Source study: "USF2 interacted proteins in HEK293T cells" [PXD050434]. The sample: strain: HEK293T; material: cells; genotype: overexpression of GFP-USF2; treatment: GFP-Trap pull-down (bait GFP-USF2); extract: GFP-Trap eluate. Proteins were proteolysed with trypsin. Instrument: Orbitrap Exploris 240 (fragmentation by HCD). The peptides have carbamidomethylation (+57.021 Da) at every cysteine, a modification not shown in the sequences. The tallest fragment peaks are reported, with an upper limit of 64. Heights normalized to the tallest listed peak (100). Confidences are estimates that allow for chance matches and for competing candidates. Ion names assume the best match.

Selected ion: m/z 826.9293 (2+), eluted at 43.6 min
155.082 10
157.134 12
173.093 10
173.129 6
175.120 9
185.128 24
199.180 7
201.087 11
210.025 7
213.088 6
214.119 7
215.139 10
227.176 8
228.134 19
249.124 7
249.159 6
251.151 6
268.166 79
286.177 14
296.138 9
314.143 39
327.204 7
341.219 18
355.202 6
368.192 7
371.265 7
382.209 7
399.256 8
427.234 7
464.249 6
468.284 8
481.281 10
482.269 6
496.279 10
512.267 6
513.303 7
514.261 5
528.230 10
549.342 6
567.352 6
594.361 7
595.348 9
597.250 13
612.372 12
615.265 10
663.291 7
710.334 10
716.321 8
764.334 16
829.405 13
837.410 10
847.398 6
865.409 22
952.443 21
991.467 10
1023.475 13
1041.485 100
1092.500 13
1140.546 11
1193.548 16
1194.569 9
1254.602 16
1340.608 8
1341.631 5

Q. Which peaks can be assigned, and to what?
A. 314.14 [y(3) +HSA], 427.23 [y(4) +I], 514.26 [y(5) +S], 716.32 [y(7) +SD], 829.41 [y(8) +L], 1041.49 [y(10) +PD], 1140.55 [y(11) +V], 1254.60 [y(12) +N], 173.09 [b(2) +AT], 286.18 [b(3) +L], 399.26 [b(4) +L], 513.30 [b(5) +N], 612.37 [b(6) +V], 296.14 [y(3)-H2O], 1023.48 [y(10)-H2O], 155.08 [b(2)-H2O], 268.17 [b(3)-H2O], 496.28 [b(5)-NH3], 594.36 [b(6)-H2O], 595.35 [b(6)-NH3], 371.27 [a(4)], 199.18 [internal LL-CO], 213.09 [internal PD], 214.12 [internal NV], 215.14 [internal TL], 227.18 [internal LL], 228.13 [internal LN], 251.15 [internal IH], 327.20 [internal LNV], 341.22 [internal LLN], 528.23 [internal PDLSD], 615.27 [internal PDLSDS]

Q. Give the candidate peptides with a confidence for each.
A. ATLLNVPDLSDSIHSA
Probability: 0.99

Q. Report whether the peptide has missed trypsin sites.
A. Missed cleavages: none.